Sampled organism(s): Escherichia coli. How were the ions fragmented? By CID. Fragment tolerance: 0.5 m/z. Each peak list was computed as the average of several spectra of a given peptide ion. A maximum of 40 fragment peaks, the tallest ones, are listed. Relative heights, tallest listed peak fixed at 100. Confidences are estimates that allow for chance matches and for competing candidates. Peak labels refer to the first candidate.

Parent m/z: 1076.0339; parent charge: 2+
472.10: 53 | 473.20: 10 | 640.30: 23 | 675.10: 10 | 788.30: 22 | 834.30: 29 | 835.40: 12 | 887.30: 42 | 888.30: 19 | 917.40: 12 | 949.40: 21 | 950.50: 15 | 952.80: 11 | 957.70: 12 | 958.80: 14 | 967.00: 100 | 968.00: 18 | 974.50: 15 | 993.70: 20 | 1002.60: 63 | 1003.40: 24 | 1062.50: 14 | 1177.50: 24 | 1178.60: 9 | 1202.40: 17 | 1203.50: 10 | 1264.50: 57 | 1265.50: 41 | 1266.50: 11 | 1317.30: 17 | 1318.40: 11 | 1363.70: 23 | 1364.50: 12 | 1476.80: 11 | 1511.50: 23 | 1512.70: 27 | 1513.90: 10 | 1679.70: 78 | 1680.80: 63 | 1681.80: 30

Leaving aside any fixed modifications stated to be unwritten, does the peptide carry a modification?
None.

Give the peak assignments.
mz,ion
472.10,y5
640.30,y7 +PA
834.30,y9 +GH
949.40,y10 +D
1062.50,y11 +L
1177.50,y12 +D
1264.50,y13 +S
1363.70,y14 +V
1476.80,y15 +L
675.10,b6
788.30,b7 +L
887.30,b8 +V
974.50,b9 +S
1202.40,b11 +DL
1511.50,b14 +DGH
1679.70,b16 +PA
917.40,b18++ +PG
967.00,b19++ +V
1002.60,b20++ +A
473.20,y5 iso1
835.40,y9 iso1
888.30,b8 iso1
950.50,y10 iso1
1178.60,y12 iso1
1203.50,b11 iso1
1265.50,y13 iso1
1364.50,y14 iso1
1680.80,b16 iso1

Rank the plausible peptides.
DLFEGLLVSDLDGHPAPGVAE (99%)

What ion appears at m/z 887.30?
m/z 887.30, ion b8, the first 8 residues (DLFEGLLV), charge 1+.